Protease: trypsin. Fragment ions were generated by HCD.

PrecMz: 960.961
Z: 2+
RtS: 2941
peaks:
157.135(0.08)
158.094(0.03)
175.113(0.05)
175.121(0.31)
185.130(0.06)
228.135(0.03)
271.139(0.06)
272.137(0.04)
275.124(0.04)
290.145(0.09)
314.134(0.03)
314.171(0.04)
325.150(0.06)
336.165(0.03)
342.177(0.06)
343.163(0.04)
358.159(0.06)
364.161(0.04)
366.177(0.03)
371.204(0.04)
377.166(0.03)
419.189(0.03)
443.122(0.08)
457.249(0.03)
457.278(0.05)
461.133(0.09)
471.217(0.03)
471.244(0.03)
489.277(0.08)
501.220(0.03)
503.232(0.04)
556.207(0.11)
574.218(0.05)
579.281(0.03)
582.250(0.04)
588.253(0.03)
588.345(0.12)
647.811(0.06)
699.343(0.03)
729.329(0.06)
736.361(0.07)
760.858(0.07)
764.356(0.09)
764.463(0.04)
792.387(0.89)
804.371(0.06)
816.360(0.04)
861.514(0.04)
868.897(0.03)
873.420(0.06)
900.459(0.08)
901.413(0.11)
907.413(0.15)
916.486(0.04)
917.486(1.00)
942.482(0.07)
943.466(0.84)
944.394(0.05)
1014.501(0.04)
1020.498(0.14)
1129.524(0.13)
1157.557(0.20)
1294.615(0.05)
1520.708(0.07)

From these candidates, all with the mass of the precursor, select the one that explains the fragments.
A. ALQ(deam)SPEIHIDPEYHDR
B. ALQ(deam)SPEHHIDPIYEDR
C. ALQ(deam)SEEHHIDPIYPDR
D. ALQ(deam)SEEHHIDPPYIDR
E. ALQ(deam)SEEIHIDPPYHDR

ALQ(deam)SPEHHIDPIYEDR, listed as B. Count the b and y ions that match: 11 for A, 21 for B, 8 for C, 8 for D and 8 for E.

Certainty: very strong
Peak assignments:
- 175.121: y1 +R
- 290.145: y2 +D
- 419.189: y3 +E
- 582.250: y4 +Y
- 792.387: y6 +PI
- 907.413: y7 +D
- 1020.498: y8 +I
- 1157.557: y9 +H
- 579.281: y9²⁺
- 1294.615: y10 +H
- 647.811: y10²⁺
- 1520.708: y12 +PE
- 760.858: y12²⁺
- 804.371: y13²⁺ +S
- 868.897: y14²⁺ +Q(deam)
- 185.130: b2 +AL
- 314.171: b3 +Q(deam)
- 764.356: b7
- 901.413: b8 +H
- 1014.501: b9 +I
- 1129.524: b10 +D
- 158.094: y1-NH3
- 272.137: y2-H2O
- 157.135: a2
- 736.361: a7
- 873.420: a8
- 275.124: HH internal
- 314.134: Q(deam)SP internal
- 364.161: PEH internal
- 366.177: HID internal
- 501.220: PEHH internal
- 503.232: HHID internal
- 729.329: PEHHID internal